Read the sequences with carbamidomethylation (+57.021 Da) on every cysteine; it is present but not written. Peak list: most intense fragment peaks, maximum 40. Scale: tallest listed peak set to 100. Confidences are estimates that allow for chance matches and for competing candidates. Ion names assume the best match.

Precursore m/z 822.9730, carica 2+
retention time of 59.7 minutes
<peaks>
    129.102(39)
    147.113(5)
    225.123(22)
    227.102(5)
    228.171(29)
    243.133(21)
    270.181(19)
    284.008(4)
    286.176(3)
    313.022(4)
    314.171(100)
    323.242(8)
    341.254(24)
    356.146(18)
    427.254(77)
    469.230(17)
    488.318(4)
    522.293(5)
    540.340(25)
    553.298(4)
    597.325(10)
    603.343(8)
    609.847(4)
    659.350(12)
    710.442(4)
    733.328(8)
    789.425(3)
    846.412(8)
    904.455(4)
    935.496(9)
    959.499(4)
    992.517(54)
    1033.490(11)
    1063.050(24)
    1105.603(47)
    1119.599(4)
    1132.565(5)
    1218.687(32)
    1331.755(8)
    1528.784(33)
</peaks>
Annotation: {"129.102": "y1-H2O", "147.113": "y1", "225.123": "b2-H2O", "243.133": "b2", "286.176": "a3", "314.171": "b3", "427.254": "b4", "522.293": "y4", "540.340": "b5", "609.847": "y10 2+", "659.350": "y5", "710.442": "b7", "935.496": "y7", "992.517": "y8", "1105.603": "y9", "1218.687": "y10"}
Rank 1: [+42.0106]-SLALLLGYLHDFLK
Confidence: 99%
Close rivals: n/a
Modified residues: acetylation on the N-terminus | Elemental formula: C80H125N17O20 | Intensity explained: 63% | Bond coverage: 9 of 13 | Source protein: Mortality factor 4-like protein 2 (MORF4L2, Q15014) | Location: 248-261
Probably co-isolated: VKIPEELKPWLVEDWDLVTR (3+, m/z 822.45): b2 228.171, b3 341.254, y4 488.318, y5 603.343, y6 789.425, y7 904.455, y8 1033.490, y9 1132.565, y12 1528.784

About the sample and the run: The sample is from Homo sapiens. The sample was digested using trypsin. Fragmented using HCD.